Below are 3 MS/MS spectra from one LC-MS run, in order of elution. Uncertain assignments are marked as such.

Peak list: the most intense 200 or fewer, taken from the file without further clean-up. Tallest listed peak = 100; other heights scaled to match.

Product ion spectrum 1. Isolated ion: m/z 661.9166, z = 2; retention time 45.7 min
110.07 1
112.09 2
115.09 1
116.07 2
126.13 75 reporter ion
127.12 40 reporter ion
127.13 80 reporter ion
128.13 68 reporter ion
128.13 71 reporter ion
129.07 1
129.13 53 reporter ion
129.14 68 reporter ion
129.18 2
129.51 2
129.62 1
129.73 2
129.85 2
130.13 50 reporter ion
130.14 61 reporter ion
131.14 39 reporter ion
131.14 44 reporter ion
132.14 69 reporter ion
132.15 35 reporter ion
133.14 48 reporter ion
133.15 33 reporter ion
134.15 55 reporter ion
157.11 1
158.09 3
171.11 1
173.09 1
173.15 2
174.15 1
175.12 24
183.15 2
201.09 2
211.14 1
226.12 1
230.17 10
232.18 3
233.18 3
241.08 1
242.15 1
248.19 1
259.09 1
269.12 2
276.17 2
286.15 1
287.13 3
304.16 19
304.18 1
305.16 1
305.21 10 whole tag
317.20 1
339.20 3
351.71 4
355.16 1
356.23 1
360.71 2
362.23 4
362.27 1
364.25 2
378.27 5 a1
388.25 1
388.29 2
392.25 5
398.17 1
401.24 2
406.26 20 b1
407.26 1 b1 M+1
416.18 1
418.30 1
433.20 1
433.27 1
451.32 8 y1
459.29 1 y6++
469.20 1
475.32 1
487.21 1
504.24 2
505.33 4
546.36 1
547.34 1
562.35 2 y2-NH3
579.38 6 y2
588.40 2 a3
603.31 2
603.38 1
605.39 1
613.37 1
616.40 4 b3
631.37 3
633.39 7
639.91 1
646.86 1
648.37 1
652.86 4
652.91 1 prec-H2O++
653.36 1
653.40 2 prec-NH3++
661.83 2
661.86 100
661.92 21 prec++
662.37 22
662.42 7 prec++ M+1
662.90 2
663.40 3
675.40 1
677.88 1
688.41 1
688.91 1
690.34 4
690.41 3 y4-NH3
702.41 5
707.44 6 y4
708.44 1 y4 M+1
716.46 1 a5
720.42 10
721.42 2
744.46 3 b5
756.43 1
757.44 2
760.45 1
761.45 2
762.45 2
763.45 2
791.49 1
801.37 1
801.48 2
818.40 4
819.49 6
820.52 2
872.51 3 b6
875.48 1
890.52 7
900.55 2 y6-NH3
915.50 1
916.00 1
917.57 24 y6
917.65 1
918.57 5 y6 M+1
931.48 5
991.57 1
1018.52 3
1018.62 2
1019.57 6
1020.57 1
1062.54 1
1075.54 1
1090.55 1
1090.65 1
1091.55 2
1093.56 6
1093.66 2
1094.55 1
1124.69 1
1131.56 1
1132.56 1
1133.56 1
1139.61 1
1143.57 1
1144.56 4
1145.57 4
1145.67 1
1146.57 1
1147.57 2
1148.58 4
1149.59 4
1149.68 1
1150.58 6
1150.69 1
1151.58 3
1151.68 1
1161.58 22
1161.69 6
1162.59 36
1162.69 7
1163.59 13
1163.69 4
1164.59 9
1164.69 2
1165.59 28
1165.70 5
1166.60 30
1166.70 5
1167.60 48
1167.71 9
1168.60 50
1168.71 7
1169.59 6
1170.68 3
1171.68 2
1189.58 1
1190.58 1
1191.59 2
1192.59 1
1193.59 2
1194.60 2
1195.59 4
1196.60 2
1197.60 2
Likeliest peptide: [TMTpro]-TLPAGQK[TMTpro] [weak] / [TMTpro]-TPLAGQK[TMTpro] [very weak]
Neutral mass: 1321.819 Da
Apparently also in the isolation window: [TMTpro]-SLQSVAEER/2 at m/z 661.86, with 175.12 (y1) | 304.16 (y2) | 433.20 (y3) | 504.24 (y4) | 505.33 (b2) | 603.31 (y5) | 633.39 (b3) | 690.34 (y6) | 720.42 (b4) | 818.40 (y7) | 819.49 (b5) | 890.52 (b6) | 931.48 (y8) | 1019.57 (b7)

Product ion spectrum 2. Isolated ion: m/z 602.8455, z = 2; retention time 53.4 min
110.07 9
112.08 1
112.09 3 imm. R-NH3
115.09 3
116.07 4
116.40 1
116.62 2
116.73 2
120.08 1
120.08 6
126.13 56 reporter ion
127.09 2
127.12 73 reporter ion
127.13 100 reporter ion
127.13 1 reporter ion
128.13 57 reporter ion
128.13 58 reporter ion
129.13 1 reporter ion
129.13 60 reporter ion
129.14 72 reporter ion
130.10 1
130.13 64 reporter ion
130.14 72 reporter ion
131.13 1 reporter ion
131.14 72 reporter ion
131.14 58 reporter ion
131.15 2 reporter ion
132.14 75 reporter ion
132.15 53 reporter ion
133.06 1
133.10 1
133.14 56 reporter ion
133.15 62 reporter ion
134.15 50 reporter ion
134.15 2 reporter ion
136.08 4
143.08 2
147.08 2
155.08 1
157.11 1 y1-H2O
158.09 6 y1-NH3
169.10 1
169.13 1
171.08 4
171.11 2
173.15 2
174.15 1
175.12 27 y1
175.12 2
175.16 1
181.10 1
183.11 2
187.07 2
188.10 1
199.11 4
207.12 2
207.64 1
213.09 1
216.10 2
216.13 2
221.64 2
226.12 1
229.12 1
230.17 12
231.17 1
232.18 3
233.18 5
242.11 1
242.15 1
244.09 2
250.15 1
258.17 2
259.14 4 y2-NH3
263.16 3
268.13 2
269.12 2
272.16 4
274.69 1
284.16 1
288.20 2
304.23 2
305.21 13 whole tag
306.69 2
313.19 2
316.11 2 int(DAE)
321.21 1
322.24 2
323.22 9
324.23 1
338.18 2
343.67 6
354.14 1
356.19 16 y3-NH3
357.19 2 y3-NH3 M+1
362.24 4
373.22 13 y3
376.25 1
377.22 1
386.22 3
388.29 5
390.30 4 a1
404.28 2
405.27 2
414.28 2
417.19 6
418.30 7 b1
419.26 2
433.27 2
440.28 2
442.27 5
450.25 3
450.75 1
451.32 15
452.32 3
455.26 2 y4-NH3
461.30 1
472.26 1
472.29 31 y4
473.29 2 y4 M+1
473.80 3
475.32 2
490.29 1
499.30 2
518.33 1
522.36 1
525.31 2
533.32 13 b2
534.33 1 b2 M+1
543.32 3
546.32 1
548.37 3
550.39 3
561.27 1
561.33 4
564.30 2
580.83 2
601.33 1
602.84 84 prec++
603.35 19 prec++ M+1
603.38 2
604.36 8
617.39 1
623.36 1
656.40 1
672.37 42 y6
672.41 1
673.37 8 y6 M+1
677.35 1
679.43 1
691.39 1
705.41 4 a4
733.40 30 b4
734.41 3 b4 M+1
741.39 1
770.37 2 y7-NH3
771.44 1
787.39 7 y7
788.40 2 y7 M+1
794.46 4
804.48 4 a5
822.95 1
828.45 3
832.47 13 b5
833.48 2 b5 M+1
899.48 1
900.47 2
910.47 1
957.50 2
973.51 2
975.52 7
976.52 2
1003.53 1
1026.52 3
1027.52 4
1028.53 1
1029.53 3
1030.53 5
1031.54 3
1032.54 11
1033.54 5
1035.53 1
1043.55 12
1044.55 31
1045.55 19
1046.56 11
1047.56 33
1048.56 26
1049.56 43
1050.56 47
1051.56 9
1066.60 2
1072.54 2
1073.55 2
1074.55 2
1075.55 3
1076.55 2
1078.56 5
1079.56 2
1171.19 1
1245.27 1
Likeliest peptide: [TMTpro]-LDAEVPTR [strong]
Modified residues: a TMTpro tag on the N-terminus
Matched intensity: 71%
Neutral mass: 1203.676 Da

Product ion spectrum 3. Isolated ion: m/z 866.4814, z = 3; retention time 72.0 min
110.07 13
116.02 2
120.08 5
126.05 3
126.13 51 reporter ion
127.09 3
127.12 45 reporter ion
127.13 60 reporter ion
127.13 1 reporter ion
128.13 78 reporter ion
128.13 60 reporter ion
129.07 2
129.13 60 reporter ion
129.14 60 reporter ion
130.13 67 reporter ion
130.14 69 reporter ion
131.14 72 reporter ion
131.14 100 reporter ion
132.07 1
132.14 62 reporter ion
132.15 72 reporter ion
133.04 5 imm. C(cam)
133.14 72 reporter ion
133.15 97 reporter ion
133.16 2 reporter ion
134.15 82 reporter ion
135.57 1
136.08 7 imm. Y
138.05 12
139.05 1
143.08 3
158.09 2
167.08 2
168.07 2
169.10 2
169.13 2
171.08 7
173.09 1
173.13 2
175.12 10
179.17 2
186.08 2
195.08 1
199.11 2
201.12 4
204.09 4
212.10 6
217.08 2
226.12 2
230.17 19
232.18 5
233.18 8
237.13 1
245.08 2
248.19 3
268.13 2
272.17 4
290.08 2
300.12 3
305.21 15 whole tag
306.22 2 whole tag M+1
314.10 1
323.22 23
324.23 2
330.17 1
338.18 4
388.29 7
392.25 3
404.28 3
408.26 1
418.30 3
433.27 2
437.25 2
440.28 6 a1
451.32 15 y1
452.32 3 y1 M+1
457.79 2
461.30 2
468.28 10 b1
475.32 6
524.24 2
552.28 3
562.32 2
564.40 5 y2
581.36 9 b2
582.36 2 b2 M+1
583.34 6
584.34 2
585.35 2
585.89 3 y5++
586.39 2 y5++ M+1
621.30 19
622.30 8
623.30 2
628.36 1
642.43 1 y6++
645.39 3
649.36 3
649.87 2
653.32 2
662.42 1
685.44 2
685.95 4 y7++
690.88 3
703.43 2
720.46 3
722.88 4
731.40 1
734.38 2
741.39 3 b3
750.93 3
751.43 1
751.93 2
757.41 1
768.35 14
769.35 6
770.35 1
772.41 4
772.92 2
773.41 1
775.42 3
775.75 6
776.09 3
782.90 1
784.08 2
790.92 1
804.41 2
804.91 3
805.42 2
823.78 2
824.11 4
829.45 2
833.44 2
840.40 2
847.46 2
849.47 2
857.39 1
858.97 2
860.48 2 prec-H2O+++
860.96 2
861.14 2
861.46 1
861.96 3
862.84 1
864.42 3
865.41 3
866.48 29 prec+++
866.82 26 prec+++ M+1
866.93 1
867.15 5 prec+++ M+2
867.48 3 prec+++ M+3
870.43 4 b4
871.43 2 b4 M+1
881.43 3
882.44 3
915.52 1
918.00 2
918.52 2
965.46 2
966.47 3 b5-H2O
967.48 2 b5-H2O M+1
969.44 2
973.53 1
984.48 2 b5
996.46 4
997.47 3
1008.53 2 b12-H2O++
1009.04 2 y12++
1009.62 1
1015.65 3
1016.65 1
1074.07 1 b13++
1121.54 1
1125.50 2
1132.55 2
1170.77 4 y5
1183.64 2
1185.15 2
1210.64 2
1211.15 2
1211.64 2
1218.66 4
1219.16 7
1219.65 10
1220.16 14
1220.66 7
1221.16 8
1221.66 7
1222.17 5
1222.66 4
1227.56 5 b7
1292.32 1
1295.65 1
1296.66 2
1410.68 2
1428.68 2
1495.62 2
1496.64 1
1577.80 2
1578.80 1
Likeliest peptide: [TMTpro]-YIC[Carbamidomethyl]ENQDSISSK[TMTpro]LK[TMTpro] [very strong]
Modified residues: a TMTpro tag on the N-terminus, carbamidomethylation on C3, a TMTpro tag on K12 and a TMTpro tag on K14
Matched intensity: 72%
Neutral mass: 2596.422 Da

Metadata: The material is from Homo sapiens. Proteolysis was carried out with trypsin. Fragment spectra were generated by HCD and measured on Orbitrap Exploris 480.